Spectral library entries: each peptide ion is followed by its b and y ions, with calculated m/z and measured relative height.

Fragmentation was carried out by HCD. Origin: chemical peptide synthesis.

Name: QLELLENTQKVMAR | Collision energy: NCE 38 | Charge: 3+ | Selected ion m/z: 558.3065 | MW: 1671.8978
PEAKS
175.119 / 100 = y1+
242.150 / 13 = b2+
246.156 / 15 = y2+
371.193 / 9 = b3+
377.197 / 49 = y3+
417.237 / 15 = y7++
474.258 / 30 = y8++
476.265 / 81 = y4+
538.779 / 25 = y9++
595.322 / 36 = y10++
604.360 / 66 = y5+
651.864 / 13 = y11++
716.385 / 13 = y12++
732.419 / 35 = y6+
833.466 / 32 = y7+
947.509 / 34 = y8+
1076.552 / 25 = y9+
1189.636 / 9 = y10+

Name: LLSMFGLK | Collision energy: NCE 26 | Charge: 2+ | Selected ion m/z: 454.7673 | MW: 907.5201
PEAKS
147.113 / 2 = y1+
227.175 / 20 = b2+
260.197 / 2 = y2+
314.207 / 2 = b3+
317.218 / 4 = y3+
464.287 / 7 = y4+
595.327 / 5 = y5+
682.359 / 100 = y6+
795.443 / 23 = y7+

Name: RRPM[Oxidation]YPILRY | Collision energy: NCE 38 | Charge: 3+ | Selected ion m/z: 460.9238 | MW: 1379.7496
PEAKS
157.108 / 10 = b2++
182.081 / 12 = y1+
279.152 / 6 = b4++
313.210 / 3 = b2+
331.205 / 17 = y5++
338.182 / 8 = y2+
360.684 / 10 = b5++
409.211 / 7 = b6++
410.262 / 1 = b3+
412.737 / 2 = y6++
451.266 / 28 = y3+
465.753 / 21 = b7++
522.295 / 6 = b8++
564.350 / 32 = y4+
661.403 / 100 = y5+
824.466 / 11 = y6+

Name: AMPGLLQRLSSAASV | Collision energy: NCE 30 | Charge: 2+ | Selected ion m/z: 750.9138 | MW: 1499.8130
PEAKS
118.086 / 4 = y1+
203.085 / 10 = b2+
205.118 / 39 = y2+
276.155 / 6 = y3+
357.159 / 2 = b4+
434.225 / 3 = y5+
470.243 / 4 = b5+
534.305 / 11 = b10++
583.327 / 8 = b6+
649.875 / 100 = y13++
715.395 / 5 = y14++
790.442 / 7 = y8+
918.500 / 16 = y9+
980.571 / 6 = b9+
1031.584 / 19 = y10+
1067.603 / 7 = b10+
1144.668 / 3 = y11+
1154.635 / 6 = b11+
1201.690 / 8 = y12+
1225.672 / 8 = b12+
1296.709 / 9 = b13+
1298.743 / 33 = y13+

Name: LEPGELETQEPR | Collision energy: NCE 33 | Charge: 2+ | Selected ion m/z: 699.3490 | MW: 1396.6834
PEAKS
175.119 / 2 = y1+
243.134 / 14 = b2+
272.172 / 35 = y2+
397.208 / 13 = b4+
401.214 / 6 = y3+
436.727 / 1 = y7++
526.251 / 8 = b5+
529.273 / 8 = y4+
578.286 / 100 = y10++
630.321 / 29 = y5+
639.335 / 1 = b6+
642.807 / 1 = y11++
759.363 / 35 = y6+
768.377 / 1 = b7+
872.447 / 30 = y7+
1001.490 / 13 = y8+
1058.511 / 33 = y9+
1155.564 / 38 = y10+

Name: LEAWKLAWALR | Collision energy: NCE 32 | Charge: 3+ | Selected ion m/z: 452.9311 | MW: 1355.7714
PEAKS
175.119 / 18 = y1+
243.134 / 24 = b2+
288.203 / 8 = y2+
314.171 / 4 = b3+
359.240 / 19 = y3+
429.271 / 21 = y7++
522.311 / 8 = y8++
545.319 / 38 = y4+
557.830 / 11 = y9++
616.357 / 76 = y5+
622.351 / 13 = y10++
628.345 / 3 = b5+
729.441 / 100 = y6+
812.466 / 2 = b7+
857.536 / 45 = y7+
1043.615 / 5 = y8+

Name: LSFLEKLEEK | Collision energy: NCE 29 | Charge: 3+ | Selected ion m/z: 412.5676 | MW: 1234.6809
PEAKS
147.113 / 11 = y1+
201.123 / 14 = b2+
276.155 / 16 = y2+
323.692 / 2 = y5++
348.192 / 5 = b3+
388.213 / 3 = y6++
405.198 / 5 = y3+
444.755 / 34 = y7++
518.282 / 60 = y4+
518.290 / 60 = y8++
561.806 / 100 = y9++
646.377 / 14 = y5+
718.413 / 3 = b6+
775.420 / 28 = y6+
888.504 / 29 = y7+

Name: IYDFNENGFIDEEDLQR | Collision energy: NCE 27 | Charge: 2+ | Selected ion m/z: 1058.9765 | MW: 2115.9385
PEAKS
175.119 / 20 = y1+
277.155 / 21 = b2+
303.178 / 17 = y2+
392.182 / 58 = b3+
416.262 / 20 = y3+
531.289 / 25 = y4+
539.250 / 5 = b4+
653.293 / 5 = b5+
660.331 / 22 = y5+
782.336 / 12 = b6+
789.374 / 35 = y6+
863.389 / 5 = y14++
896.378 / 5 = b7+
904.401 / 100 = y7+
1017.485 / 76 = y8+
1164.553 / 36 = y9+
1221.575 / 70 = y10+
1335.618 / 60 = y11+
1464.660 / 33 = y12+
1578.703 / 29 = y13+
1725.771 / 4 = y14+
1840.798 / 15 = y15+

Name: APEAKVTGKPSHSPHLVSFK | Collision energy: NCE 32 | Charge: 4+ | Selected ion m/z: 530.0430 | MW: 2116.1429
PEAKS
147.113 / 35 = y1+
169.097 / 28 = b2+
294.181 / 13 = y2+
298.140 / 24 = b3+
365.716 / 12 = y6++
369.177 / 5 = b4+
381.213 / 24 = y3+
412.556 / 57 = y11+++
414.242 / 31 = y7++
441.756 / 11 = b9++
457.758 / 6 = y8++
480.282 / 21 = y4+
497.272 / 9 = b5+
507.944 / 6 = y14+++
508.935 / 17 = b15+++
526.288 / 29 = y9++
540.967 / 9 = y15+++
546.630 / 10 = b16+++
569.804 / 18 = y10++
579.653 / 10 = b17+++
583.665 / 15 = y16+++
593.366 / 22 = y5+
596.340 / 11 = b6+
602.328 / 3 = b12++
607.344 / 36 = y17+++
608.664 / 6 = b18+++
618.330 / 100 = y11++
645.844 / 6 = b13++
650.358 / 43 = y18+++
682.709 / 52 = y19+++
697.388 / 5 = b7+
710.888 / 9 = y13++
730.425 / 12 = y6+
754.409 / 5 = b8+
761.412 / 31 = y14++
762.900 / 10 = b15++
810.946 / 28 = y15++
819.442 / 4 = b16++
827.477 / 40 = y7+
874.994 / 5 = y16++
882.504 / 8 = b9+
910.513 / 7 = y17++
914.509 / 19 = y8+
1051.568 / 3 = y9+
1138.600 / 3 = y10+
1235.653 / 7 = y11+

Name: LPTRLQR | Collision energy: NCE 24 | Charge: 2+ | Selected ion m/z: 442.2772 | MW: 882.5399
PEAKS
175.119 / 100 = y1+
211.144 / 11 = b2+
286.685 / 5 = y4++
303.178 / 6 = y2+
312.192 / 2 = b3+
337.209 / 11 = y5++
385.735 / 70 = y6++
416.262 / 18 = y3+
468.293 / 11 = b4+
572.363 / 3 = y4+
581.377 / 4 = b5+
673.410 / 6 = y5+
709.436 / 85 = b6+
770.463 / 6 = y6+